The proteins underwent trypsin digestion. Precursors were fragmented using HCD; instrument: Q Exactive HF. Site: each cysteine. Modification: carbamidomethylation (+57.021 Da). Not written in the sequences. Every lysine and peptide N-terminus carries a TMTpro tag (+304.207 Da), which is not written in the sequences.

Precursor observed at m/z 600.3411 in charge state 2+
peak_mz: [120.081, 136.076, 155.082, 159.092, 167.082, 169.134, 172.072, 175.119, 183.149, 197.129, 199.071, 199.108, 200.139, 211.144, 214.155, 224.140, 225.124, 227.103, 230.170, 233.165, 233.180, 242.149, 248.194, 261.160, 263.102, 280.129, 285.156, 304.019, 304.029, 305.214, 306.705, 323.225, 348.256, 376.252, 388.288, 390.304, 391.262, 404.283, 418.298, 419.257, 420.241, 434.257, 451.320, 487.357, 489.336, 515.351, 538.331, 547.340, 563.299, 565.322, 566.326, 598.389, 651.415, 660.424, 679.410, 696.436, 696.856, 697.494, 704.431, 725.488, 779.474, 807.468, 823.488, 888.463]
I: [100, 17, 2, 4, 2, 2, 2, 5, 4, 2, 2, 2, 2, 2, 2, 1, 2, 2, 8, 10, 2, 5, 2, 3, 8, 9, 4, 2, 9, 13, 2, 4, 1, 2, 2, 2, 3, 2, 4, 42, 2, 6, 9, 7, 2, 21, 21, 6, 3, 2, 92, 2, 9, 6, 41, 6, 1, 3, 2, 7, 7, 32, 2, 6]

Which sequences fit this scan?
NFLQLFN (confidence 85%)

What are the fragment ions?
imm. F at 120.081 | internal-LQ-CO at 214.155 | internal-FL-CO at 233.165 | internal-LQ at 242.149 | internal-FL at 261.160 | y(2)-NH3 at 263.102 | y(2) at 280.129 | tag ion at 305.214 | a(1) at 391.262 | b(1) at 419.257 | a(2) at 538.331 | b(2) at 566.326 | a(3) at 651.415 | b(3) at 679.410 | a(4) at 779.474 | b(4) at 807.468

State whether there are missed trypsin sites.
Count: 0.